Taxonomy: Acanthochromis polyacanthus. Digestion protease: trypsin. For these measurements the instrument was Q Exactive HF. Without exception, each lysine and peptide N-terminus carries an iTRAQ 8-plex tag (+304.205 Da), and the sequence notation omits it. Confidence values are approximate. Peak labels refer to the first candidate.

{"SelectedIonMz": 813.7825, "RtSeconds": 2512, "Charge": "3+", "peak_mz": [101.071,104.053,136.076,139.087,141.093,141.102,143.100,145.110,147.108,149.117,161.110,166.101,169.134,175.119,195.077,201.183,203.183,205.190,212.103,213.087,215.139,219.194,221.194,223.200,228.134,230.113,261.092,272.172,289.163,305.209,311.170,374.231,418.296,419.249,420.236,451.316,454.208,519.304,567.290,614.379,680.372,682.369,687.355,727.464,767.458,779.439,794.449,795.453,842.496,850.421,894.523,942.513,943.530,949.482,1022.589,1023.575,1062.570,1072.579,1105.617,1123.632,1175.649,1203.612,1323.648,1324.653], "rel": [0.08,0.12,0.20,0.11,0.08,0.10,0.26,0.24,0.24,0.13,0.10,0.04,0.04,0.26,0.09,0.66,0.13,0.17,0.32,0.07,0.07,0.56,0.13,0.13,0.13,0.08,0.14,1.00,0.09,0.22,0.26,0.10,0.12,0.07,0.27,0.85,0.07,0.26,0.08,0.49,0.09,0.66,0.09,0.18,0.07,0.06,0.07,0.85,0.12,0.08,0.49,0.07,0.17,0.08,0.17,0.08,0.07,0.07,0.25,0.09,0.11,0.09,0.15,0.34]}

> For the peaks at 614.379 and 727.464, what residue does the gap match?
Subtraction gives 113.085, which matches the residue mass of leucine or isoleucine (L/I) (113.084).

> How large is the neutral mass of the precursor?
2438.326 Da, calculated as (m/z − 1.00728) × 3.

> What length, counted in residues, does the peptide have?
15 amino acid residues.

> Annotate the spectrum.
y1 +K: 451.316
y2 +Y: 614.379
y3 +L: 727.464
y4 +D: 842.496
y5 +T: 943.530
y6 +E: 1072.579
y7 +M: 1203.612
b1 +D: 420.236
b2 +V: 519.304
b3 +Y: 682.369
b4 +I: 795.453
b5 +V: 894.523
b6 +Q: 1022.589
b7 +T: 1123.632
b7-18: 1105.617
a4: 767.458
QT-18 internal: 212.103
TL internal: 215.139
VQ internal: 228.134
QT internal: 230.113
ME internal: 261.092
Imm-Q: 101.071
Imm-M: 104.053
Imm-Y: 136.076

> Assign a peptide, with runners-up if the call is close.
{"DVYIVQTLMETDLYK": "near certain"}

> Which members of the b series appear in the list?
b1, b2, b3, b4, b5, b6 and b7.